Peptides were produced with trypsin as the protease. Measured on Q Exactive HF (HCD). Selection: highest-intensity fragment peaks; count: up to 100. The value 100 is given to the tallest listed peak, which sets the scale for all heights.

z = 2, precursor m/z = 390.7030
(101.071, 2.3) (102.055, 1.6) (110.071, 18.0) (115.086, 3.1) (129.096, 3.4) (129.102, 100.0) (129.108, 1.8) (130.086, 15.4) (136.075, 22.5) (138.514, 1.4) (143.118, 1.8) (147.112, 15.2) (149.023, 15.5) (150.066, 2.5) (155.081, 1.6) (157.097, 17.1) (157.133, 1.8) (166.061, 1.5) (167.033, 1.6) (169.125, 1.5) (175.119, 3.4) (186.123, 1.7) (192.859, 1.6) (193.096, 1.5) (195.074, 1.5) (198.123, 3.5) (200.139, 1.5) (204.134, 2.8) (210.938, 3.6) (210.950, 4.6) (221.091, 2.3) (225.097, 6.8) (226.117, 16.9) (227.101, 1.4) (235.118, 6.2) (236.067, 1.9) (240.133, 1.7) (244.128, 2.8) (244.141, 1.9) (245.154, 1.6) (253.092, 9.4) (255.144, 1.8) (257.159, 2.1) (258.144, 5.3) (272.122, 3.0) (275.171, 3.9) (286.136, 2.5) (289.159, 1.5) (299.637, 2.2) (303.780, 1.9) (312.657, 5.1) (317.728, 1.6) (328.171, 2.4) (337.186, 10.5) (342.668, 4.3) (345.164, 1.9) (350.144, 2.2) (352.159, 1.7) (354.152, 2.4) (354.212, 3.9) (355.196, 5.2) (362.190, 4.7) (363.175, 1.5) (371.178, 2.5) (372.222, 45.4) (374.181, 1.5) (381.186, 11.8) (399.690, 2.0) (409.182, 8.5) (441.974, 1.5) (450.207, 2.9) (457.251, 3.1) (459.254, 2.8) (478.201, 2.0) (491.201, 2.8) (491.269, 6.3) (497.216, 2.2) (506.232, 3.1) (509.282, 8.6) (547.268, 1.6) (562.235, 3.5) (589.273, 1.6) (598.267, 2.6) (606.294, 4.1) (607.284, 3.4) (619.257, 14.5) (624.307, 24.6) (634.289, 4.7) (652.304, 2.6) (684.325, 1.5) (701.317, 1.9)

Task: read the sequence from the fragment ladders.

The 2+ precursor at m/z 390.7030 corresponds to a neutral mass of 779.391 Da.

y ladder, read from the C-terminal end, beginning with water plus a proton (19.018):
y1 147.112: +128.094 = K
y2 275.171: +128.059 = Q
y3 372.222: +97.051 = P
y4 509.282: +137.060 = H
y5 624.307: +115.025 = D
Between the last y ion and the whole peptide (MH+): 156.09 = a gap (could be R, or G + V, in either order)

b fragments, read from the N-terminus, starting with one proton (1.007):
b 157.097: +156.090 = a gap (could be R, or G + V, in either order)
b 272.122: +115.025 = D
b 409.182: +137.060 = H
b 506.232: +97.050 = P
b 634.289: +128.057 = Q
Subtract the last b ion from the whole peptide (MH+, less water): 128.10 = K

These singly charged ions give only part of the sequence: <156.090>DHPQK.

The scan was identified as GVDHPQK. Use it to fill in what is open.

GV accounts for the 156.090 gap (calc. 156.090).
Calculated mass 779.393 Da; observed 779.391 Da.

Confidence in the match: very strong
Fragment annotation:
147.112	y1
275.171	y2
372.222	y3
509.282	y4
255.144	y4++
624.307	y5
312.657	y5++
362.190	y6++
157.097	b2
272.122	b3
409.182	b4
506.232	b5
634.289	b6
130.086	y1-NH3
257.159	y2-H2O
258.144	y2-NH3
354.212	y3-H2O
355.196	y3-NH3
491.269	y4-H2O
606.294	y5-H2O
607.284	y5-NH3
129.102	a2
244.128	a3
381.186	a4
198.123	internal PQ-CO
225.097	internal DH-CO
226.117	internal PQ
235.118	internal HP
253.092	internal DH
350.144	internal DHP
352.159	internal VDH
363.175	internal HPQ
478.201	internal DHPQ
101.071	immonium Q
110.071	immonium H